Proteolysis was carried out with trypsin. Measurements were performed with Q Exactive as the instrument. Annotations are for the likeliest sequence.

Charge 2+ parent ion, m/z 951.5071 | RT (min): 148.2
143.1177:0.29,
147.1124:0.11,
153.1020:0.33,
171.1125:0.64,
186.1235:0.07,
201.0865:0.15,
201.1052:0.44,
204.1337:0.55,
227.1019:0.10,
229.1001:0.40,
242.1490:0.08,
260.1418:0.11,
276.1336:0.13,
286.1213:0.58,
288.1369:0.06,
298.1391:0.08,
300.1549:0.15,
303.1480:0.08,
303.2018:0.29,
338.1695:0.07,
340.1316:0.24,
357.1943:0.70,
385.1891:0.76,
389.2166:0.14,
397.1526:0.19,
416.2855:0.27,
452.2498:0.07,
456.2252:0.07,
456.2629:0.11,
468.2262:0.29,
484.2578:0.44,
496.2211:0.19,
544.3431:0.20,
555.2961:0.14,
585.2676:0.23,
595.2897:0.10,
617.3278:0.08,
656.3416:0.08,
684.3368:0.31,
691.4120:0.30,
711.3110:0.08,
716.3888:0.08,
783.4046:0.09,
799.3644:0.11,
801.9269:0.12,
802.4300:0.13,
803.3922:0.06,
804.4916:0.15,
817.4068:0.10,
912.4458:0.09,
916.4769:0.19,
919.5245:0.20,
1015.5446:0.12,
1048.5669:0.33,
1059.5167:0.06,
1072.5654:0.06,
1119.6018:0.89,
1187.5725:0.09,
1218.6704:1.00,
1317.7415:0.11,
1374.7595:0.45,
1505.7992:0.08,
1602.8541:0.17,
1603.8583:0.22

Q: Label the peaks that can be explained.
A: y1 +K 147.1124 | y2 +G 204.1337 | y3 +V 303.2018 | y4 +L 416.2855 | y5 +Q 544.3431 | y6 +F 691.4120 | y7 +I 804.4916 | y8 +D 919.5245 | y9 +E 1048.5669 | y10 +A 1119.6018 | y11 +V 1218.6704 | y12 +V 1317.7415 | y13 +G 1374.7595 | y14 +M 1505.7992 | y15 +P 1602.8541 | y15++ 801.9269 | b2 +VA 171.1125 | b3 +E 300.1549 | b6 +PMG 585.2676 | b7 +V 684.3368 | b8 +V 783.4046 | y2-H2O 186.1235 | b2-H2O 153.1020 | a2 143.1177 | a7 656.3416 | internal-AE 201.0865 | internal-PM-CO 201.1052 | internal-EP 227.1019 | internal-PM 229.1001 | internal-QL 242.1490 | internal-FQ 276.1336 | internal-PMG 286.1213 | internal-MGV 288.1369 | internal-AEP 298.1391 | internal-PMGV 385.1891 | internal-IFQ 389.2166 | internal-PMGVV 484.2578 | internal-PMGVVA 555.2961 | y15++ isotope 802.4300 | y15 isotope 1603.8583

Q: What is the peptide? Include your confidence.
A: VAEPMGVVAEDIFQLVGK
Chance of being right: 99%

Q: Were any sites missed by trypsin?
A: Zero.

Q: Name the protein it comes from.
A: N-acetylneuraminate-9-phosphate synthase (LOC127354883, A0A8C4GHR8), residues 316 to 333.